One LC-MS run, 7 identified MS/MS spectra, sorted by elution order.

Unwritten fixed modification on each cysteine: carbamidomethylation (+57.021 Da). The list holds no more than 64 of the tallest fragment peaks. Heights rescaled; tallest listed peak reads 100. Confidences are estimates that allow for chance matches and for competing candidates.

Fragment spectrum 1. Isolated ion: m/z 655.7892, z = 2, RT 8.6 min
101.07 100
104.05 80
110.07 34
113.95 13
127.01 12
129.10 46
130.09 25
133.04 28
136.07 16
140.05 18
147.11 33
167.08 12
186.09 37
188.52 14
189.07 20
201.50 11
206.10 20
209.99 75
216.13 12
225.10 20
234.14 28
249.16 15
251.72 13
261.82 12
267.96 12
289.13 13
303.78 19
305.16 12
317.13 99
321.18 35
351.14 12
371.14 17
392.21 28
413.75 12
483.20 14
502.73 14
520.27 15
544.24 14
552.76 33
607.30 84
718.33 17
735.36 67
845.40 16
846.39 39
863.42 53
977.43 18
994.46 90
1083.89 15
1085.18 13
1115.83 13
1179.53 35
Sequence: MGQMQQSQASSK - 90%
Peak identities:
101.07 100 imm Q
104.05 80 imm M
110.07 34 ?
113.95 13 ?
127.01 12 ?
129.10 46 y1-H2O+
130.09 25 y1-NH3+
133.04 28 ?
136.07 16 ?
140.05 18 ?
147.11 33 y1+
167.08 12 ?
186.09 37 internal GQ
188.52 14 ?
189.07 20 b2+
201.50 11 ?
206.10 20 ?
209.99 75 ?
216.13 12 y2-H2O+
225.10 20 ?
234.14 28 y2+
249.16 15 ?
251.72 13 ?
261.82 12 ?
267.96 12 ?
289.13 13 a3+
303.78 19 ?
305.16 12 ?
317.13 99 b3+
321.18 35 y3+
351.14 12 ?
371.14 17 ?
392.21 28 y4+
413.75 12 ?
483.20 14 ?
502.73 14 ?
520.27 15 y5+
544.24 14 ?
552.76 33 y10-H2O++
607.30 84 y6+
718.33 17 y7-NH3+
735.36 67 y7+
845.40 16 y8-H2O+
846.39 39 y8-NH3+
863.42 53 y8+
977.43 18 y9-NH3+
994.46 90 y9+
1083.89 15 ?
1085.18 13 ?
1115.83 13 ?
1179.53 35 y11+

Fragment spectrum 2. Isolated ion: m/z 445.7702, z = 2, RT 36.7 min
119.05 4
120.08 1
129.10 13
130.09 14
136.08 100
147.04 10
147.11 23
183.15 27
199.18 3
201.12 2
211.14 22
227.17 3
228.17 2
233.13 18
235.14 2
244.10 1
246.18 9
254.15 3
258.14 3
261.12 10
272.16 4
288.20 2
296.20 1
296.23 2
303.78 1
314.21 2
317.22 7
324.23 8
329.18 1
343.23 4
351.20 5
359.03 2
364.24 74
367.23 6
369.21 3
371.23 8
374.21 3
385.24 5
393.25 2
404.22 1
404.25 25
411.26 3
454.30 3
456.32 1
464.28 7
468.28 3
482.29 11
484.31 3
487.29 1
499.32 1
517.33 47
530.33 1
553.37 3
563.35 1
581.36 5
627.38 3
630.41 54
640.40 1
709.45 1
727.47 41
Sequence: YPLISAVK - 99%
Peak identities:
119.05 4 ?
120.08 1 ?
129.10 13 y1-H2O+
130.09 14 y1-NH3+
136.08 100 imm Y
147.04 10 ?
147.11 23 y1+
183.15 27 internal PL-CO
199.18 3 internal LI-CO
201.12 2 internal IS
211.14 22 internal PL
227.17 3 internal LI
228.17 2 y2-H2O+
233.13 18 a2+
235.14 2 ?
244.10 1 ?
246.18 9 y2+
254.15 3 internal ISA-H2O
258.14 3 internal SAV
261.12 10 b2+
272.16 4 internal ISA
288.20 2 ?
296.20 1 internal LIS-H2O
296.23 2 ?
303.78 1 ?
314.21 2 internal LIS
317.22 7 y3+
324.23 8 internal PLI
329.18 1 ?
343.23 4 ?
351.20 5 ?
359.03 2 ?
364.24 74 y7++
367.23 6 ?
369.21 3 ?
371.23 8 internal ISAV
374.21 3 b3+
385.24 5 internal LISA
393.25 2 ?
404.22 1 ?
404.25 25 y4+
411.26 3 internal PLIS
454.30 3 ?
456.32 1 ?
464.28 7 ?
468.28 3 ?
482.29 11 internal PLISA
484.31 3 ?
487.29 1 b4+
499.32 1 y5-H2O+
517.33 47 y5+
530.33 1 ?
553.37 3 ?
563.35 1 ?
581.36 5 internal PLISAV
627.38 3 ?
630.41 54 y6+
640.40 1 ?
709.45 1 y7-H2O+
727.47 41 y7+

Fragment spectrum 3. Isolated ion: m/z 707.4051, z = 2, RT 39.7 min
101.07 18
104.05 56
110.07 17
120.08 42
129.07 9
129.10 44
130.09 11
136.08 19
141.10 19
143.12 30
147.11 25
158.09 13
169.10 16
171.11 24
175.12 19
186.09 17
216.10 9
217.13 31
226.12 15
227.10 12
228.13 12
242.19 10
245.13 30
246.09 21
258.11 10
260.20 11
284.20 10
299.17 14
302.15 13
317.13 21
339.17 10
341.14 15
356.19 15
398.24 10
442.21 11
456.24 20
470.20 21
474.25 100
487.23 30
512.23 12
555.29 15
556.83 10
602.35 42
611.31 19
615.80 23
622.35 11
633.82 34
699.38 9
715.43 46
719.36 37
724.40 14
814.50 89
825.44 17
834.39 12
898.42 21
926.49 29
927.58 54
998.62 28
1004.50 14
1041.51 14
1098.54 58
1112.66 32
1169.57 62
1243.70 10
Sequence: GLMNAIVIKPTEK - 99%
Peak identities:
101.07 18 ?
104.05 56 imm M
110.07 17 ?
120.08 42 ?
129.07 9 ?
129.10 44 y1-H2O+
130.09 11 y1-NH3+
136.08 19 ?
141.10 19 ?
143.12 30 a2+
147.11 25 y1+
158.09 13 internal NA-CO
169.10 16 ?
171.11 24 b2+
175.12 19 ?
186.09 17 internal NA
216.10 9 ?
217.13 31 ?
226.12 15 ?
227.10 12 ?
228.13 12 ?
242.19 10 internal IK
245.13 30 ?
246.09 21 internal MN
258.11 10 ?
260.20 11 ?
284.20 10 internal AIV
299.17 14 internal NAI
302.15 13 b3+
317.13 21 internal MNA
339.17 10 ?
341.14 15 ?
356.19 15 ?
398.24 10 internal NAIV
442.21 11 ?
456.24 20 y4-H2O+
470.20 21 b5-NH3+
474.25 100 y4+
487.23 30 b5+
512.23 12 ?
555.29 15 ?
556.83 10 y10++
602.35 42 y5+
611.31 19 ?
615.80 23 ?
622.35 11 y11++
633.82 34 ?
699.38 9 b7+
715.43 46 y6+
719.36 37 ?
724.40 14 ?
814.50 89 y7+
825.44 17 ?
834.39 12 ?
898.42 21 ?
926.49 29 ?
927.58 54 y8+
998.62 28 y9+
1004.50 14 ?
1041.51 14 ?
1098.54 58 ?
1112.66 32 y10+
1169.57 62 ?
1243.70 10 y11+

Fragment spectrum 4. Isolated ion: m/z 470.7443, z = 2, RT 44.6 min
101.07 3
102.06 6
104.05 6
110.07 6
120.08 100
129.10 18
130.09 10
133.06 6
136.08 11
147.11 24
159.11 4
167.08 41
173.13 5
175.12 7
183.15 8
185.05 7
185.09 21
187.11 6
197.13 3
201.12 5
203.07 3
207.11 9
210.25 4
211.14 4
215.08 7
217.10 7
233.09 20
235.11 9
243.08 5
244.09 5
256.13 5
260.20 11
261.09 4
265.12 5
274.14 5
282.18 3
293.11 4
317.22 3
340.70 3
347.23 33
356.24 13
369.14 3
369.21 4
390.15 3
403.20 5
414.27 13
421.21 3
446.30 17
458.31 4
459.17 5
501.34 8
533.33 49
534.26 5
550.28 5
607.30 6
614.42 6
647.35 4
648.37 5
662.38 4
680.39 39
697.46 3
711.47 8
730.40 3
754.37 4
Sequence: EMFSVSLK - 99%
Peak identities:
101.07 3 ?
102.06 6 a1+
104.05 6 imm M
110.07 6 ?
120.08 100 imm F
129.10 18 y1-H2O+
130.09 10 y1-NH3+
133.06 6 ?
136.08 11 ?
147.11 24 y1+
159.11 4 internal SV-CO
167.08 41 ?
173.13 5 internal SL-CO
175.12 7 ?
183.15 8 ?
185.05 7 ?
185.09 21 ?
187.11 6 internal SV
197.13 3 ?
201.12 5 internal SL
203.07 3 ?
207.11 9 internal FS-CO
210.25 4 ?
211.14 4 ?
215.08 7 ?
217.10 7 internal FS-H2O
233.09 20 a2+
235.11 9 internal FS
243.08 5 b2-H2O+
244.09 5 ?
256.13 5 internal SVS-H2O
260.20 11 y2+
261.09 4 b2+
265.12 5 ?
274.14 5 internal SVS
282.18 3 ?
293.11 4 ?
317.22 3 ?
340.70 3 y6++
347.23 33 y3+
356.24 13 ?
369.14 3 ?
369.21 4 ?
390.15 3 b3-H2O+
403.20 5 ?
414.27 13 ?
421.21 3 internal FSVS
446.30 17 y4+
458.31 4 ?
459.17 5 ?
501.34 8 ?
533.33 49 y5+
534.26 5 ?
550.28 5 ?
607.30 6 ?
614.42 6 ?
647.35 4 ?
648.37 5 ?
662.38 4 y6-H2O+
680.39 39 y6+
697.46 3 ?
711.47 8 ?
730.40 3 ?
754.37 4 ?

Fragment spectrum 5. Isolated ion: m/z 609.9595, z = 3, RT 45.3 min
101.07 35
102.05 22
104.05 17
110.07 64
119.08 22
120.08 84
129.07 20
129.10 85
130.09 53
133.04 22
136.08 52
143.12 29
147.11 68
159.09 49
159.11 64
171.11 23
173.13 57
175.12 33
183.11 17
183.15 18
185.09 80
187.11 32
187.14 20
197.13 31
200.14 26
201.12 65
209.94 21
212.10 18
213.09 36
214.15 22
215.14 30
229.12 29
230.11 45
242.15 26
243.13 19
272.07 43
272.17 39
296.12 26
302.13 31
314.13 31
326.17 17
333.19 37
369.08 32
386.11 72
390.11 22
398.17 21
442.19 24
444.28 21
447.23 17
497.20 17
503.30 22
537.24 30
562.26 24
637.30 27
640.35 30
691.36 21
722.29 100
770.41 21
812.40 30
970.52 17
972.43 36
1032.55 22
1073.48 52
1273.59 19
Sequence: DPTQITVTCGDHGLWK - 99%
Peak identities:
101.07 35 imm Q
102.05 22 ?
104.05 17 ?
110.07 64 imm H
119.08 22 ?
120.08 84 ?
129.07 20 ?
129.10 85 y1-H2O+
130.09 53 y1-NH3+
133.04 22 imm C(cam)
136.08 52 ?
143.12 29 ?
147.11 68 y1+
159.09 49 imm W
159.11 64 ?
171.11 23 ?
173.13 57 ?
175.12 33 ?
183.11 17 ?
183.15 18 ?
185.09 80 a2+
187.11 32 ?
187.14 20 ?
197.13 31 ?
200.14 26 ?
201.12 65 ?
209.94 21 ?
212.10 18 ?
213.09 36 b2+
214.15 22 ?
215.14 30 ?
229.12 29 ?
230.11 45 ?
242.15 26 ?
243.13 19 ?
272.07 43 ?
272.17 39 ?
296.12 26 b3-H2O+
302.13 31 ?
314.13 31 b3+
326.17 17 ?
333.19 37 y2+
369.08 32 ?
386.11 72 ?
390.11 22 ?
398.17 21 ?
442.19 24 b4+
444.28 21 ?
447.23 17 ?
497.20 17 ?
503.30 22 y4+
537.24 30 y9++
562.26 24 ?
637.30 27 y11++
640.35 30 y5+
691.36 21 ?
722.29 100 ?
770.41 21 ?
812.40 30 y7+
970.52 17 ?
972.43 36 y8+
1032.55 22 ?
1073.48 52 b10+
1273.59 19 y11+

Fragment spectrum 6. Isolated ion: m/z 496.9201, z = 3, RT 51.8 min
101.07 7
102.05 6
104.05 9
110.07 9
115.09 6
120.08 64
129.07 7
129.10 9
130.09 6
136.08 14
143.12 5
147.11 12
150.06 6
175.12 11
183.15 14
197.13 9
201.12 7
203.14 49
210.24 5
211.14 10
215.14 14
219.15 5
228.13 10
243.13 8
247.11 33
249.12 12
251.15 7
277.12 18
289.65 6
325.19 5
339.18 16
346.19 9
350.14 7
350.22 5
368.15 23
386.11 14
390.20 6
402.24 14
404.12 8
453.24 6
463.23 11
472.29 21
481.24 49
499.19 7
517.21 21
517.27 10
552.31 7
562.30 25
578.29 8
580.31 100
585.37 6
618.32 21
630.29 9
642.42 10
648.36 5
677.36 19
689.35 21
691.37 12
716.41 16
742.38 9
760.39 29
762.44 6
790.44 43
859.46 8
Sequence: ECNLIVAATDNIR - 99%
Peak identities:
101.07 7 ?
102.05 6 a1+
104.05 9 ?
110.07 9 ?
115.09 6 ?
120.08 64 ?
129.07 7 ?
129.10 9 ?
130.09 6 ?
136.08 14 ?
143.12 5 ?
147.11 12 ?
150.06 6 ?
175.12 11 y1+
183.15 14 ?
197.13 9 ?
201.12 7 ?
203.14 49 ?
210.24 5 ?
211.14 10 ?
215.14 14 ?
219.15 5 ?
228.13 10 ?
243.13 8 ?
247.11 33 ?
249.12 12 ?
251.15 7 ?
277.12 18 ?
289.65 6 ?
325.19 5 ?
339.18 16 ?
346.19 9 ?
350.14 7 ?
350.22 5 ?
368.15 23 ?
386.11 14 b3-H2O+
390.20 6 ?
402.24 14 y3+
404.12 8 b3+
453.24 6 ?
463.23 11 ?
472.29 21 ?
481.24 49 ?
499.19 7 b4-H2O+
517.21 21 b4+
517.27 10 y4+
552.31 7 ?
562.30 25 ?
578.29 8 ?
580.31 100 ?
585.37 6 ?
618.32 21 y5+
630.29 9 b5+
642.42 10 ?
648.36 5 ?
677.36 19 ?
689.35 21 y6+
691.37 12 ?
716.41 16 ?
742.38 9 y7-H2O+
760.39 29 y7+
762.44 6 ?
790.44 43 ?
859.46 8 y8+

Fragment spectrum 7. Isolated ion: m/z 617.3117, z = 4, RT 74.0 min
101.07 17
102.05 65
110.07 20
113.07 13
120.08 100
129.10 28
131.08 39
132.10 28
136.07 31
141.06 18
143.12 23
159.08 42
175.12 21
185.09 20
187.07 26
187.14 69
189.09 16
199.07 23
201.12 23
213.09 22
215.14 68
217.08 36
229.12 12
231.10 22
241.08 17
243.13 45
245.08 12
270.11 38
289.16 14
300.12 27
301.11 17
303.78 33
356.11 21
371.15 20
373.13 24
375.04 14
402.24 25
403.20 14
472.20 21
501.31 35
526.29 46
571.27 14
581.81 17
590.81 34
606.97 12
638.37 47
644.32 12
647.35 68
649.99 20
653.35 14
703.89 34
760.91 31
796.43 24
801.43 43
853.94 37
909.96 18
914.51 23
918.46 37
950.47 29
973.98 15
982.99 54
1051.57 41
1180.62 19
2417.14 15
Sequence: ASETLEEDANLLEHLYHVINR - 99%
Peak identities:
101.07 17 ?
102.05 65 imm E
110.07 20 imm H
113.07 13 ?
120.08 100 ?
129.10 28 ?
131.08 39 a2+
132.10 28 ?
136.07 31 imm Y
141.06 18 b2-H2O+
143.12 23 ?
159.08 42 b2+
175.12 21 y1+
185.09 20 ?
187.07 26 internal DA
187.14 69 internal TL-CO
189.09 16 internal SE-CO
199.07 23 internal SE-H2O
201.12 23 ?
213.09 22 internal ET-H2O
215.14 68 internal TL
217.08 36 internal SE
229.12 12 ?
231.10 22 internal ET
241.08 17 ?
243.13 45 internal LE
245.08 12 internal ED
270.11 38 b3-H2O+
289.16 14 y2+
300.12 27 ?
301.11 17 internal DAN
303.78 33 ?
356.11 21 ?
371.15 20 b4-H2O+
373.13 24 ?
375.04 14 ?
402.24 25 y3+
403.20 14 ?
472.20 21 ?
501.31 35 y4+
526.29 46 y8++
571.27 14 ?
581.81 17 y9-H2O++
590.81 34 y9++
606.97 12 ?
638.37 47 y5+
644.32 12 ?
647.35 68 y10++
649.99 20 ?
653.35 14 ?
703.89 34 y11++
760.91 31 y12++
796.43 24 y13++
801.43 43 y6+
853.94 37 y14++
909.96 18 y15-NH3++
914.51 23 y7+
918.46 37 y15++
950.47 29 ?
973.98 15 y16-H2O++
982.99 54 y16++
1051.57 41 y8+
1180.62 19 y9+
2417.14 15 ?

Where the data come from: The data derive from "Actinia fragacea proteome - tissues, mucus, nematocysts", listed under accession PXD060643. This sample is of Actinia fragacea origin. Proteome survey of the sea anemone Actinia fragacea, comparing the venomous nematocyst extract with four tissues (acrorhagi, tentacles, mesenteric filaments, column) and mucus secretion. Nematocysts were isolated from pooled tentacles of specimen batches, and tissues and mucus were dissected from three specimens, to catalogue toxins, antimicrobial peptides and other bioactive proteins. The sample: extract: SDT buffer protein extract, trypsin digest. Digestion: trypsin. Instrument: Q Exactive HF; fragmentation: HCD.